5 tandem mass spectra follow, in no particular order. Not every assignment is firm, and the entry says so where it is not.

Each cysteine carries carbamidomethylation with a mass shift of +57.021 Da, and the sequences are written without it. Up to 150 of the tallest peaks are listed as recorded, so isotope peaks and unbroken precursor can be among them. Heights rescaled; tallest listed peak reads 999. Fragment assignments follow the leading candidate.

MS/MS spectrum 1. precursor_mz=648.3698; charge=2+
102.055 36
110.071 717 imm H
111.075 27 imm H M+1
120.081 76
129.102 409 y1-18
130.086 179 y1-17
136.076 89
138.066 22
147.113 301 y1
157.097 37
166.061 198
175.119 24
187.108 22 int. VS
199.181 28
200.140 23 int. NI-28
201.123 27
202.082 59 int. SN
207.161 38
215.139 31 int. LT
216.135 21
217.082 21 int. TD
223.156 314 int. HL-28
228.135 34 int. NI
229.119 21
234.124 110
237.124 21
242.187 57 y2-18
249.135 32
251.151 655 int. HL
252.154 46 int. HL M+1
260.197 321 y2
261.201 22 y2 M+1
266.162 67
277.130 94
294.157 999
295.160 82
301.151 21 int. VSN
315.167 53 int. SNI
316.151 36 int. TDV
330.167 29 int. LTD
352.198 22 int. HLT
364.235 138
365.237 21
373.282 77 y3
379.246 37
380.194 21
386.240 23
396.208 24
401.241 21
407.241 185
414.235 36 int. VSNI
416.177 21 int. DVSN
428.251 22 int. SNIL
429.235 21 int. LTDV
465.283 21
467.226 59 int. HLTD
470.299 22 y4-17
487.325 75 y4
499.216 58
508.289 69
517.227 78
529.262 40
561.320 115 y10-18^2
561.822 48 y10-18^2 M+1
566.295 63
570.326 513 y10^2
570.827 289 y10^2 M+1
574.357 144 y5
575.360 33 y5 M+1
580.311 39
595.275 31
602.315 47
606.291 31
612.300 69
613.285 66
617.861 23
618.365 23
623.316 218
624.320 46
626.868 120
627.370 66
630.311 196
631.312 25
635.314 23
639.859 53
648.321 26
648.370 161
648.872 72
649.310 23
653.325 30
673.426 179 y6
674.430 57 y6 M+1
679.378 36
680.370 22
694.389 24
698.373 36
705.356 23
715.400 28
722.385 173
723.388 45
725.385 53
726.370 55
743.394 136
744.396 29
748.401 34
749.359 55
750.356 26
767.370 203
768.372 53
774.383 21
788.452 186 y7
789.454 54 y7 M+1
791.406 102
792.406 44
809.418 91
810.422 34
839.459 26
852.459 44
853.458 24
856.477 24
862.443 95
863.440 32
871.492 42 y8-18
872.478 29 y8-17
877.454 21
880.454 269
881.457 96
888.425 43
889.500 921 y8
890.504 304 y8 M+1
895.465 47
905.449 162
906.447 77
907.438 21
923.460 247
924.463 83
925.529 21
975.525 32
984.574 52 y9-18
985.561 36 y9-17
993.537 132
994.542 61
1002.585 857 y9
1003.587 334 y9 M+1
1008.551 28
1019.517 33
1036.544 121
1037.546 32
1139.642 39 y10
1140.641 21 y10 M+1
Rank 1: [+42.0106]-IHLTDVSNILK as its M+1 isotope (prob. 90%)
Calculated monoisotopic mass: 1293.7293 Da
Measured neutral mass: 1294.725 Da (M+1 peak)
Residues the ladder does not order: none

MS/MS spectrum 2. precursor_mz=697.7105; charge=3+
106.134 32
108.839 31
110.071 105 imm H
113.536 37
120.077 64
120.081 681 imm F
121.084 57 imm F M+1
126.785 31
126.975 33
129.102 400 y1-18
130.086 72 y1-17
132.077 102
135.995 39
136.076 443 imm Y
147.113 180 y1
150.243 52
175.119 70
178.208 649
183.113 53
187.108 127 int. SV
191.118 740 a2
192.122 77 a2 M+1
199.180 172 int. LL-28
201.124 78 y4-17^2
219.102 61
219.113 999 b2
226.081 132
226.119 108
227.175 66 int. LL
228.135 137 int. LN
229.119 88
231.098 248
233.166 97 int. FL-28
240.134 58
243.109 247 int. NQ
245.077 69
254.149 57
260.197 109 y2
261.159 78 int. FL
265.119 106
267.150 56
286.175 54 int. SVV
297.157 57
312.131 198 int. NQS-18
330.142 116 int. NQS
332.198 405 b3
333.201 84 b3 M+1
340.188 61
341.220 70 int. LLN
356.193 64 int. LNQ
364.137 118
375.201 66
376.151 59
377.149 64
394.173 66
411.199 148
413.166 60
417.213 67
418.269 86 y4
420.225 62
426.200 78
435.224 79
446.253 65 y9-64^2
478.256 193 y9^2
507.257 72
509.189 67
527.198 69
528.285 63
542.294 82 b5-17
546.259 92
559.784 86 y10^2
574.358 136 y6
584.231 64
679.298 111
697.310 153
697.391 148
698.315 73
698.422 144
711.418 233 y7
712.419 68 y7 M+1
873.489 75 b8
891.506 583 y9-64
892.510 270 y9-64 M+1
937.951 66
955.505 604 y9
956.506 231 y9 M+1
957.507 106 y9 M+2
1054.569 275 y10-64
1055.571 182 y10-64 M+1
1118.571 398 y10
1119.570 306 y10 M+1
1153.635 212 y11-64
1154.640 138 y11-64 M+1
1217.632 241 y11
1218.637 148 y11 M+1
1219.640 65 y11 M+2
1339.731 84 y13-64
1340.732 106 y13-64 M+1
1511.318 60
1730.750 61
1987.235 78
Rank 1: AFLLNQSVVYPM[+15.9949]HGVGTIK as its M+1 isotope (prob. 99%)
Calculated monoisotopic mass: 2089.1030 Da
Measured neutral mass: 2090.110 Da (M+1 peak)
Residues the ladder does not order: A1-F2, L4-V8, P11-M12, G14-V15, G16-T17

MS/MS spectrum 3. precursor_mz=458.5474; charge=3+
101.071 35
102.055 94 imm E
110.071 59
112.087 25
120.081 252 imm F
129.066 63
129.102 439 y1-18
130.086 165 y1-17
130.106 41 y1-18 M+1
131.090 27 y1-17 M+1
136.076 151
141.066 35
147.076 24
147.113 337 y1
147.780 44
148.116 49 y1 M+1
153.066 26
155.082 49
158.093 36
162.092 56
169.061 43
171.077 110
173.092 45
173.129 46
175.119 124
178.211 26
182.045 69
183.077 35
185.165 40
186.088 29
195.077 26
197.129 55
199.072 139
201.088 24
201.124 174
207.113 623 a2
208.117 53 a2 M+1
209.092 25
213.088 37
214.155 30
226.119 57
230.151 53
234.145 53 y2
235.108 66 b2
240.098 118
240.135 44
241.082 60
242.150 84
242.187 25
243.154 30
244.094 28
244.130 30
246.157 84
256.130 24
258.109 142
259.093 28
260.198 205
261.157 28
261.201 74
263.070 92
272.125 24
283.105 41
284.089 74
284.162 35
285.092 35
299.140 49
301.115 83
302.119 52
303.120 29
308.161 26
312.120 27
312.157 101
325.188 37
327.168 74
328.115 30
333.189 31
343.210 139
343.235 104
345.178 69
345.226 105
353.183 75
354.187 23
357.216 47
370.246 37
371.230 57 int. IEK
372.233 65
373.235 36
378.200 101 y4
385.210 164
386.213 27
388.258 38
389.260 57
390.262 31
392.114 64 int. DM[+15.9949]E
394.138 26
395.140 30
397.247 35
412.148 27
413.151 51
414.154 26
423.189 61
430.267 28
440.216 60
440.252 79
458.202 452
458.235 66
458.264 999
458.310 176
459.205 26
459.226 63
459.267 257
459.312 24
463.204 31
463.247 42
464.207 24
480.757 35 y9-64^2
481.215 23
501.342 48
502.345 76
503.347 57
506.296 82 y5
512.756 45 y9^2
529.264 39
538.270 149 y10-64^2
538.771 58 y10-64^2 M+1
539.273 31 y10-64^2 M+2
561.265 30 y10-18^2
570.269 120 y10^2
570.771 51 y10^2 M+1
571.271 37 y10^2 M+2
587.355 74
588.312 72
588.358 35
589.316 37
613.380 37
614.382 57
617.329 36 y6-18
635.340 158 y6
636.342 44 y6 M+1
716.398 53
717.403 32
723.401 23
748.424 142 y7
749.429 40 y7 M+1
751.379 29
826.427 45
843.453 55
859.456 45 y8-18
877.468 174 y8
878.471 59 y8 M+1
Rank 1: SFDM[+15.9949]EIEKGSSK (prob. 99%)
Calculated monoisotopic mass: 1372.6180 Da
Measured neutral mass: 1372.620 Da
Residues the ladder does not order: S1-F2, G9-S10

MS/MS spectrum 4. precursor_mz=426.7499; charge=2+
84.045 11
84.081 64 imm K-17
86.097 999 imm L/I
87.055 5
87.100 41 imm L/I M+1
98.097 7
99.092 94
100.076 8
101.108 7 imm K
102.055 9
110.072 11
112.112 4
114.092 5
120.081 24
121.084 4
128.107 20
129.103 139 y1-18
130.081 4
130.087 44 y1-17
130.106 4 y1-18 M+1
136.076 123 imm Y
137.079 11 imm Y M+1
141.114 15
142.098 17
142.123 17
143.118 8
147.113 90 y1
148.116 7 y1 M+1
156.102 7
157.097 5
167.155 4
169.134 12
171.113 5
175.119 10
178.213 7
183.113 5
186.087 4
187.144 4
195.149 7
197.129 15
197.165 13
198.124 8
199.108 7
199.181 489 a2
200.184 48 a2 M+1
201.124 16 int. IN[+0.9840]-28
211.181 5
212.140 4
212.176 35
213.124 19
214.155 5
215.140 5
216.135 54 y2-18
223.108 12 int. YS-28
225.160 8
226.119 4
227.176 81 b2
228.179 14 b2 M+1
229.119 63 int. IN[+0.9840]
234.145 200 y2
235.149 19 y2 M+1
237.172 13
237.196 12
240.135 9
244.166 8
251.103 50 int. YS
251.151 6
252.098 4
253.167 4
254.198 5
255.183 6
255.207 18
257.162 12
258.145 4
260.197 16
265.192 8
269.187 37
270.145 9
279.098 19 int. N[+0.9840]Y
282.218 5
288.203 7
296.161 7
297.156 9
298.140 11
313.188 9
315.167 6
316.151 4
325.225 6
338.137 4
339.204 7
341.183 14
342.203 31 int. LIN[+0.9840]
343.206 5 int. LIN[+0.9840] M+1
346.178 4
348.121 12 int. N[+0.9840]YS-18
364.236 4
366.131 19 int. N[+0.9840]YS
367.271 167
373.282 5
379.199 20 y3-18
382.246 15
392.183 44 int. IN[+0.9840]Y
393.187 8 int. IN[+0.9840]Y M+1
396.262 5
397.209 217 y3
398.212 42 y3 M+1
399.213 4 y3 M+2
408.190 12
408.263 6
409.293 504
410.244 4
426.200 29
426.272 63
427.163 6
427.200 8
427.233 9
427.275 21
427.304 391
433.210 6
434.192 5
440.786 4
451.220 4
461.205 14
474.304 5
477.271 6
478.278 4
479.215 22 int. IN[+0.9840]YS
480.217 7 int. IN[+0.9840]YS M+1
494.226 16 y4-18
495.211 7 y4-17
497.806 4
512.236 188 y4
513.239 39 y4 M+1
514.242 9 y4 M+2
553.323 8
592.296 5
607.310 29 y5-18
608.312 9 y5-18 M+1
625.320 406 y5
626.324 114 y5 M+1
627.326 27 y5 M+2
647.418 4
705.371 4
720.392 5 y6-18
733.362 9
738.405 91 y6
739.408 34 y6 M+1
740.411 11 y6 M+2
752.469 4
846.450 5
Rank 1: ILIN[+0.9840]YSK as its M+1 isotope (prob. 99%)
Calculated monoisotopic mass: 850.4800 Da
Measured neutral mass: 851.485 Da (M+1 peak)
Residues the ladder does not order: none

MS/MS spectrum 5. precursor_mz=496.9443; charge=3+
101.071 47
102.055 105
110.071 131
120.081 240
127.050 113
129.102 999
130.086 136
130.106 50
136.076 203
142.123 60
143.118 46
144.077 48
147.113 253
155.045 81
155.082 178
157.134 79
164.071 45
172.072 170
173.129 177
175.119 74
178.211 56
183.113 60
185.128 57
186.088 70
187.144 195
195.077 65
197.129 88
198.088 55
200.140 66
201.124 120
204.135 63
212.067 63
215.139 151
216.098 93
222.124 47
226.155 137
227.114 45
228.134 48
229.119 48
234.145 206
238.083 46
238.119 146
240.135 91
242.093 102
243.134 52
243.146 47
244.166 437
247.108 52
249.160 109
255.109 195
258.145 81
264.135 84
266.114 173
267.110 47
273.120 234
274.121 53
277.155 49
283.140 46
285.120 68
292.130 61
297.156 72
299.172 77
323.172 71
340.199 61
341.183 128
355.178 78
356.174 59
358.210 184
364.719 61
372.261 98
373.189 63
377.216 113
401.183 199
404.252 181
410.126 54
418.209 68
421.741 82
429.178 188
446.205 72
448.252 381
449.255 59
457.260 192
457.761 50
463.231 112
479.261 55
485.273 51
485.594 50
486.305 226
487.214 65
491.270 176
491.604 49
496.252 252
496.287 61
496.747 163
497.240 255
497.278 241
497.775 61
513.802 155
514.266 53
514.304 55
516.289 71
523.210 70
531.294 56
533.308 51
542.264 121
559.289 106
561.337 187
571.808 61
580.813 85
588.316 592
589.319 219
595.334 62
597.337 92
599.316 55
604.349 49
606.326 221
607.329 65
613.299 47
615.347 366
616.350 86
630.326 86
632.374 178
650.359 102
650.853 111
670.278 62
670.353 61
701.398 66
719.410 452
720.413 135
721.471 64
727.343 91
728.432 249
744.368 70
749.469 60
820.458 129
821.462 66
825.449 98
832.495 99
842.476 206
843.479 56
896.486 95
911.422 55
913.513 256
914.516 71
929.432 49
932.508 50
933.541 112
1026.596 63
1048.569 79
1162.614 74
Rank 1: unknown
Measured neutral mass: 1487.811 Da

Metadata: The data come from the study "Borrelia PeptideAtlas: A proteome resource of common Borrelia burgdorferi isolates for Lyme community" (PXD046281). The sample is from Borreliella burgdorferi.